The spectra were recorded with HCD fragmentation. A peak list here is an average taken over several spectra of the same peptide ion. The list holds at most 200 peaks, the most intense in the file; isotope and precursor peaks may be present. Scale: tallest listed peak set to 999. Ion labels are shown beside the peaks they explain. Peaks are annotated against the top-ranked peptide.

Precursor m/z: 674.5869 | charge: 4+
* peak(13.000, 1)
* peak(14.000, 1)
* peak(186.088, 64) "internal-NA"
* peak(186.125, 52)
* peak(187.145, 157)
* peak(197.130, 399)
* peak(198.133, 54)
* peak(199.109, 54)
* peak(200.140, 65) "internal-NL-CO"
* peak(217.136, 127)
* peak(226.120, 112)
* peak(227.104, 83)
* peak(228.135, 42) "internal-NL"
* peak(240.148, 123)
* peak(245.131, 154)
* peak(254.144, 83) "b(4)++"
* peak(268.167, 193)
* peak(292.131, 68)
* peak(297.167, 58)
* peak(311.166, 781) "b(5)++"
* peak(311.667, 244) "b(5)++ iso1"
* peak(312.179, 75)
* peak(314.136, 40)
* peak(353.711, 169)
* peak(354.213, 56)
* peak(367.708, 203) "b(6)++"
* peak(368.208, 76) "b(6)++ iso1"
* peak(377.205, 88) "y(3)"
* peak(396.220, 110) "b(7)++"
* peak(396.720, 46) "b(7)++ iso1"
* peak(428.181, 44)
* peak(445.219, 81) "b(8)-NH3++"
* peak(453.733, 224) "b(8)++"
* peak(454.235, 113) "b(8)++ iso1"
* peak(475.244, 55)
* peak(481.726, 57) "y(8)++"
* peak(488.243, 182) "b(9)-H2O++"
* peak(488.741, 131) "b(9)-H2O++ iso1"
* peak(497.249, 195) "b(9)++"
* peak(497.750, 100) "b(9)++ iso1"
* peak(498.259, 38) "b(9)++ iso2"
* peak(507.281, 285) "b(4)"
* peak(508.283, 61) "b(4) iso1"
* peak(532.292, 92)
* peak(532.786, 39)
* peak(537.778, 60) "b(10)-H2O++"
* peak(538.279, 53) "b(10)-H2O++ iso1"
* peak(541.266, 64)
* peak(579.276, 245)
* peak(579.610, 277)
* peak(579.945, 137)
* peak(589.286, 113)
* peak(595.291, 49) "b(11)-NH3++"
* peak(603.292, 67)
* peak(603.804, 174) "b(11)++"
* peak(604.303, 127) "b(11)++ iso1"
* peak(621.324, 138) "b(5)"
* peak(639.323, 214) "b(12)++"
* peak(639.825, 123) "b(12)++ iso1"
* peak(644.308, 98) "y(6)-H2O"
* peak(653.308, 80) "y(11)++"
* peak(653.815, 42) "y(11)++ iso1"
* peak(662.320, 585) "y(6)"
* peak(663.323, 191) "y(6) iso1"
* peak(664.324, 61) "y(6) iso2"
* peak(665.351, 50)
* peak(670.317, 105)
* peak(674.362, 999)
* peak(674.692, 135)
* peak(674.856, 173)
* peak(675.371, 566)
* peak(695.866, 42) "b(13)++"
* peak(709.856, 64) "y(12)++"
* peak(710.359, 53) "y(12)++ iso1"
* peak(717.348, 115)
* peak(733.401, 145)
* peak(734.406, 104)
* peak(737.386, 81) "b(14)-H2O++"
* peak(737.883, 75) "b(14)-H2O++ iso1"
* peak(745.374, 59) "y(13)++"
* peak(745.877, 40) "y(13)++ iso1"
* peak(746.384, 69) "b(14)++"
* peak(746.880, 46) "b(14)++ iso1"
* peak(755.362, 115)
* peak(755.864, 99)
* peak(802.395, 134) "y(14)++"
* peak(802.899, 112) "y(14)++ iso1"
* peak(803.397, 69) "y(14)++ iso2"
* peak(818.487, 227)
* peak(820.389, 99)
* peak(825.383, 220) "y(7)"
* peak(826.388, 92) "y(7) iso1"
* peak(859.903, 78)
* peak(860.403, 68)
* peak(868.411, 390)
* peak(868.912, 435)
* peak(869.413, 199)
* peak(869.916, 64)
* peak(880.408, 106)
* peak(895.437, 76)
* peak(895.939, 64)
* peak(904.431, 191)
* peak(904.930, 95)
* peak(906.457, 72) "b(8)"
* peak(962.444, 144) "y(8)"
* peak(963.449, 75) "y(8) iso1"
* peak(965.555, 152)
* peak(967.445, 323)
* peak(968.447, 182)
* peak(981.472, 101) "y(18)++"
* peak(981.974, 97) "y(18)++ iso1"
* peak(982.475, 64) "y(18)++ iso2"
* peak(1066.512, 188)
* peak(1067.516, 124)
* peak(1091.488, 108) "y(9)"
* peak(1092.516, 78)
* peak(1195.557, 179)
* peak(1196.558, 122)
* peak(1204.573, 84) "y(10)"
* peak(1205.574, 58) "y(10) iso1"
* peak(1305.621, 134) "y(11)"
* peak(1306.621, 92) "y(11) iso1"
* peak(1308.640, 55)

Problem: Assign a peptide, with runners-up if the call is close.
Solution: VRNHNLGDSVNALTLEHYPGMTEK
ID confidence: confident, 99%

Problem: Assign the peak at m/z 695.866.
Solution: Ion b(13)++ is the peak at m/z 695.866: the first 13 residues (VRNHNLGDSVNAL), charge 2+.

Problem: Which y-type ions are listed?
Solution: y3, y6, y7, y8, y9, y10, y11, y12, y13, y14 and y18.